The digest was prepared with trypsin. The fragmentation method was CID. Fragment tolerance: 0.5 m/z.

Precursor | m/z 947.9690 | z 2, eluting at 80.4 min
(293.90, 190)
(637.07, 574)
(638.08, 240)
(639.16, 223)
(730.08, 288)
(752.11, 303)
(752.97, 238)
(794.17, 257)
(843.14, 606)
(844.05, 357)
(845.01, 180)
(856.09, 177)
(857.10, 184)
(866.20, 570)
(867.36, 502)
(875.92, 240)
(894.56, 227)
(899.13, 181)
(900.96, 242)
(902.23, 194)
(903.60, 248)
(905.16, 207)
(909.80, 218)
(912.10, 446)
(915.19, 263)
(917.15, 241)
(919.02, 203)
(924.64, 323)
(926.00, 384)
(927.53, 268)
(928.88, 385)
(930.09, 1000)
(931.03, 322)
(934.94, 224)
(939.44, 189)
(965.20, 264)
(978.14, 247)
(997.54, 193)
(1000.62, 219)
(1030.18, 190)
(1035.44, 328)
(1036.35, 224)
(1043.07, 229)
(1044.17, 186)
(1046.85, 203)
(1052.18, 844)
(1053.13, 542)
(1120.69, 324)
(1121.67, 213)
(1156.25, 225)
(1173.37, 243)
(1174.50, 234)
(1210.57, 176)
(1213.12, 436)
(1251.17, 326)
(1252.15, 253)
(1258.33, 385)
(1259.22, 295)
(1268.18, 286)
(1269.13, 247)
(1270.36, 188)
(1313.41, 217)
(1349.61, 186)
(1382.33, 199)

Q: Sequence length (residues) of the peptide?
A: 17 residues in total.

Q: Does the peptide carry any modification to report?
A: Yes. Modification entry: oxidation on M16.

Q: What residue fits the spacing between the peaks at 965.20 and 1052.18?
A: The separation is 86.98, consistent with serine (S) at residue mass 87.03.

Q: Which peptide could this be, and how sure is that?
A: GVDEILCISVNDPFVM[+15.9949]K (99%)

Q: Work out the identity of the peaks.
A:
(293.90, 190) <y2>
(637.07, 574) <y5>
(638.08, 240) <y5 iso1>
(639.16, 223) <?>
(730.08, 288) <b7>
(752.11, 303) <y6>
(752.97, 238) <?>
(794.17, 257) <?>
(843.14, 606) <b8>
(844.05, 357) <b8 iso1>
(845.01, 180) <?>
(856.09, 177) <?>
(857.10, 184) <?>
(866.20, 570) <y7>
(867.36, 502) <?>
(875.92, 240) <?>
(894.56, 227) <?>
(899.13, 181) <?>
(900.96, 242) <?>
(902.23, 194) <a9>
(903.60, 248) <?>
(905.16, 207) <?>
(909.80, 218) <?>
(912.10, 446) <?>
(915.19, 263) <?>
(917.15, 241) <?>
(919.02, 203) <?>
(924.64, 323) <?>
(926.00, 384) <?>
(927.53, 268) <?>
(928.88, 385) <?>
(930.09, 1000) <b9>
(931.03, 322) <b9 iso1>
(934.94, 224) <?>
(939.44, 189) <?>
(965.20, 264) <y8>
(978.14, 247) <?>
(997.54, 193) <?>
(1000.62, 219) <?>
(1030.18, 190) <?>
(1035.44, 328) <?>
(1036.35, 224) <?>
(1043.07, 229) <?>
(1044.17, 186) <?>
(1046.85, 203) <?>
(1052.18, 844) <y9>
(1053.13, 542) <y9 iso1>
(1120.69, 324) <?>
(1121.67, 213) <?>
(1156.25, 225) <?>
(1173.37, 243) <?>
(1174.50, 234) <?>
(1210.57, 176) <?>
(1213.12, 436) <?>
(1251.17, 326) <?>
(1252.15, 253) <?>
(1258.33, 385) <b12>
(1259.22, 295) <b12 iso1>
(1268.18, 286) <?>
(1269.13, 247) <?>
(1270.36, 188) <?>
(1313.41, 217) <?>
(1349.61, 186) <?>
(1382.33, 199) <?>

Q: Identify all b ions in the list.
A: b7, b8, b9 and b12.

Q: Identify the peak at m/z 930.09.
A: The signal at m/z 930.09 corresponds to b9, namely the first 9 residues (GVDEILCIS), charge 1+.

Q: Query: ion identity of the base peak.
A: m/z: 930.09 | Ion: b9 | Description: the first 9 residues (GVDEILCIS), charge 1+